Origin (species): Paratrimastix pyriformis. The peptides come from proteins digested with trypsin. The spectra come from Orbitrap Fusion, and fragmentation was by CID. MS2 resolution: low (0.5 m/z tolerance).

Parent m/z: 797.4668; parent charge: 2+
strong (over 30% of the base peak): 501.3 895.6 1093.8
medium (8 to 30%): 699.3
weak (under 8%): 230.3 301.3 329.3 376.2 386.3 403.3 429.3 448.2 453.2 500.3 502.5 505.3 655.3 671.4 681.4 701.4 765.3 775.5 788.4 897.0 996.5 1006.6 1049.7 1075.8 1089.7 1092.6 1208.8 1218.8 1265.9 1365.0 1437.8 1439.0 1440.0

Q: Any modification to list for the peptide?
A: Yes, modified as follows: a TMT 6/10/11-plex tag on the N-terminus and a TMT 6/10/11-plex tag on K11.

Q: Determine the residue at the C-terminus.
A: Lysine, written K.

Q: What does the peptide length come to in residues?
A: The peptide has 11 residues.

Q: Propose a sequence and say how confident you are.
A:
* (+229.16)-VGDPTPPPVEK(+229.16) - 0.99

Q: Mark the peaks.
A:
* 376.2 = y1
* 505.3 = y2
* 701.4 = y4
* 895.6 = y6
* 448.2 = y6 2+
* 1093.8 = y8
* 1265.9 = y10
* 329.3 = b1
* 386.3 = b2
* 501.3 = b3
* 699.3 = b5
* 1089.7 = b9
* 1218.8 = b10
* 1075.8 = y8-H2O
* 681.4 = b5-H2O
* 301.3 = a1
* 788.4 = p-H2O 2+
* 502.5 = b3 isotope

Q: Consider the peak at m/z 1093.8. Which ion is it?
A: m/z 1093.8 is labelled y8, which refers to the last 8 residues (PTPPPVEK), charge 1+.